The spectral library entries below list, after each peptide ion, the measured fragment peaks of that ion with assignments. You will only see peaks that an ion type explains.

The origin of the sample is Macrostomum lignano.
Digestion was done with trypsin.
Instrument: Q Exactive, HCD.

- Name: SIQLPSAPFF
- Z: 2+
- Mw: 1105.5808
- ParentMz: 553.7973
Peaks
101.072   36% [imm(Q)], 120.081   100% [imm(F)], 141.102   3% [internal-AP-CO], 166.086   41% [y1]
167.082   11% [internal-PS-H2O], 169.098   5% [internal-AP], 173.129   68% [a2], 185.092   6% [internal-PS]
201.124   31% [b2], 214.156   11% [internal-IQ-CO], 217.134   54% [internal-PF-CO], 238.119   19% [internal-PSA-H2O]
242.150   13% [internal-IQ], 245.128   45% [internal-PF], 256.129   15% [internal-PSA], 280.166   3% [internal-LPS-H2O]
298.176   2% [internal-LPS], 311.171   5% [b3-H2O], 313.154   22% [y2], 316.165   3% [internal-APF]
329.182   52% [b3], 353.182   4% [internal-PSAP], 369.212   3% [internal-LPSA], 392.196   2% [y3-H2O]
410.208   38% [y3], 424.255   3% [b4-H2O], 442.265   10% [b4], 481.245   5% [y4]
500.251   5% [internal-PSAPF], 608.341   3% [b6-H2O], 665.329   6% [y6], 679.377   5% [b7-H2O]
697.386   5% [b7]
Assignment confidence: high, 99%